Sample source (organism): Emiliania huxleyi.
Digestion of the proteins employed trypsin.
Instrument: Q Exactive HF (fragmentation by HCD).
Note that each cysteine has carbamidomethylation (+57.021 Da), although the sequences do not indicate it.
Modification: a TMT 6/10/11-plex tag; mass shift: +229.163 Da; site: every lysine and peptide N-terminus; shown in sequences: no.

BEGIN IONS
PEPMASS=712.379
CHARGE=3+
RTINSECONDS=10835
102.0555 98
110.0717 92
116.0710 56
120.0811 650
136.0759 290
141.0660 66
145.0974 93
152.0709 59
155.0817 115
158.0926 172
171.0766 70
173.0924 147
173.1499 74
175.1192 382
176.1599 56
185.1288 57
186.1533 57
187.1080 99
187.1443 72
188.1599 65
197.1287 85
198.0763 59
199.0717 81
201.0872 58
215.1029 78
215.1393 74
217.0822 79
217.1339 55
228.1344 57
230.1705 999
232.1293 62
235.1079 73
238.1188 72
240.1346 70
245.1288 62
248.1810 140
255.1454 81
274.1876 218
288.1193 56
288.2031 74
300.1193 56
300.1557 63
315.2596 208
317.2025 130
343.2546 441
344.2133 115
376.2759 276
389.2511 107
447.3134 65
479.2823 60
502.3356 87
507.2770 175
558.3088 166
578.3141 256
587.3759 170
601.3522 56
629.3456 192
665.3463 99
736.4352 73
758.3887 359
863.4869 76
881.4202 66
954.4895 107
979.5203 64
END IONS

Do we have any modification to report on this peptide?
Negative.

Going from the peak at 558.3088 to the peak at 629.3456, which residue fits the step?
The gap equals 71.0368 and corresponds to alanine (A), which has a residue mass of 71.0371.

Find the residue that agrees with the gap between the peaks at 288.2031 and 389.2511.
Observed 101.0480, residue mass 101.0477, matched to threonine (T).

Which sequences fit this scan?
SPSGAELADVQDAYLTIR
ID confidence: very strong
Other possibilities: none

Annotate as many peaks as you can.
imm(E)	102.0555
imm(Y)	136.0759
y1-NH3	158.0926
y1	175.1192
intact tag	230.1705
y2	288.2031
LAD internal	300.1557
b1	317.2025
y3	389.2511
y4	502.3356
b4	558.3088
a5	601.3522
b5	629.3456
y6	736.4352
b6	758.3887
y8	979.5203

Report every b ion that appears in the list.
b1, b4, b5 and b6.

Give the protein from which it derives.
Plastid lipid-associated protein/fibrillin conserved domain-containing protein (EMIHUDRAFT_453257, R1CZ33), residues 144 to 161 (other genes whose proteins hold it: 1).

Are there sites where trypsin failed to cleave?
No, none.